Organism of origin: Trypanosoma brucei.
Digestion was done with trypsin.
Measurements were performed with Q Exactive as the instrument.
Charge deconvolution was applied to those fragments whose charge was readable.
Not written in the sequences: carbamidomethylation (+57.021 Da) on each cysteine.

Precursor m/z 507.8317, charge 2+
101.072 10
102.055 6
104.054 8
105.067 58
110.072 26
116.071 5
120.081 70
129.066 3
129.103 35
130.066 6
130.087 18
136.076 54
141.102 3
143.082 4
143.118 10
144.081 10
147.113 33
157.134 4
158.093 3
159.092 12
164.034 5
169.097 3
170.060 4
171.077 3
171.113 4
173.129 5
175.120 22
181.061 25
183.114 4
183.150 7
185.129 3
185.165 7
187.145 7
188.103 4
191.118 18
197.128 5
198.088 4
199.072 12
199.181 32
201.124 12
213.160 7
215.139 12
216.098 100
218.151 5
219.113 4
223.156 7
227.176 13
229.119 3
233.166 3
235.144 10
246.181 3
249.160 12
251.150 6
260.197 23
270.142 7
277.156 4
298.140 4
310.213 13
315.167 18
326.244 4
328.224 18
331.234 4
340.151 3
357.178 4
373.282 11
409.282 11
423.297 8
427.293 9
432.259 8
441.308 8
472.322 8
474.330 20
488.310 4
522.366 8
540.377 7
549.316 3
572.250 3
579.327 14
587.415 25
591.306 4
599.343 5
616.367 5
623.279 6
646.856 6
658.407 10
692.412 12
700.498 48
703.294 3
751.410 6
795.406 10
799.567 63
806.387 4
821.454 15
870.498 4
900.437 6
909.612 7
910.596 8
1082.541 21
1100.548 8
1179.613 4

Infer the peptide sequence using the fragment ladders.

Taking the precursor at m/z 507.8317 with its charge of 2+, we get a neutral mass of 1013.649 Da.

y ladder (C-terminus first), start = water + proton (19.018):
y1 147.113: +128.095 = K
y2 260.197: +113.084 = L/I
y3 373.282: +113.085 = L/I
y4 474.330: +101.048 = T
y5 587.415: +113.085 = L/I
y6 700.498: +113.083 = L/I
y7 799.567: +99.069 = V
From the final y ion to the full peptide (MH+): 215.09 = a gap, perhaps N + T, or Q + S

b-ion ladder, read starting at the N-terminus, from a single proton (1.007):
b2 216.098: +215.091 = a gap, perhaps N + T, or Q + S
b3 315.167: +99.069 = V

Result: [gap 215.091]VLLTLLK, incomplete where a mass is shown. Each L may be isoleucine.

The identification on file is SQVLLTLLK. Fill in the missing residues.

Gap 215.091 -> SQ (215.091)
Its calculated mass is 1013.648 Da, and the precursor gives 1013.649.

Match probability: 99%
Ions assigned: 101.072 imm Q | 129.103 y1-H2O | 130.087 y1-NH3 | 147.113 y1 | 188.103 a2 | 198.088 b2-H2O | 199.072 b2-NH3 | 216.098 b2 | 260.197 y2 | 298.140 b3-NH3 | 310.213 LLT-H2O internal | 315.167 b3 | 326.244 VLL internal | 328.224 LLT internal | 373.282 y3 | 427.293 VLLT internal | 441.308 LLTL internal | 474.330 y4 | 587.415 y5 | 700.498 y6 | 799.567 y7 | 909.612 y8-H2O | 910.596 y8-NH3